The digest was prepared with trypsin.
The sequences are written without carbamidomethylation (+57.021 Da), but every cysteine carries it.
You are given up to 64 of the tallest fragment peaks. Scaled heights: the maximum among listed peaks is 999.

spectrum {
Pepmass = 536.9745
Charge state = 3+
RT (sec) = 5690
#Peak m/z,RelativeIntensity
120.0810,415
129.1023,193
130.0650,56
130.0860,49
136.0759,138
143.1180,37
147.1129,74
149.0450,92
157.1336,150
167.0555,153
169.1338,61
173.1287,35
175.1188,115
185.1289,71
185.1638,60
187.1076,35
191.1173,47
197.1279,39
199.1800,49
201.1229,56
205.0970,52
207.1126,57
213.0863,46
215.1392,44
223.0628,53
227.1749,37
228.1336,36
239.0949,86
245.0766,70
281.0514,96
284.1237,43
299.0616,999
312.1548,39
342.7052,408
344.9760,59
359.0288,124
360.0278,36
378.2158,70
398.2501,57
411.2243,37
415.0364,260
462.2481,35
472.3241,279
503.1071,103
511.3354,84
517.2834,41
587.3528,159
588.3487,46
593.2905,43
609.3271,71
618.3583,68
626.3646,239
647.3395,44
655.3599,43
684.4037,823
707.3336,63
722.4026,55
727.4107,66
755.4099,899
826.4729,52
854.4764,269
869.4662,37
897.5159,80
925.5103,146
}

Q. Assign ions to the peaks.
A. y1 (175.12), y4 (472.32), y5 (587.35), y6 (684.40), y6++ (342.71), b4 (398.25), b5 (511.34), b6 (626.36), b7 (755.41), b8 (854.48), b9 (925.51), b4-NH3++ (191.12), a7 (727.41), a8 (826.47), a9 (897.52), internal LA-CO (157.13), internal LA (185.13), internal LL-CO (199.18), internal PD (213.09), internal LL (227.17), internal DE (245.08), internal APD (284.12)

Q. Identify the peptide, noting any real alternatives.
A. {"RGLALDEVAPDALLR": "99%"}

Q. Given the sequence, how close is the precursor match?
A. Taking 536.9738 as the calculated m/z, the error equals +1.3 ppm.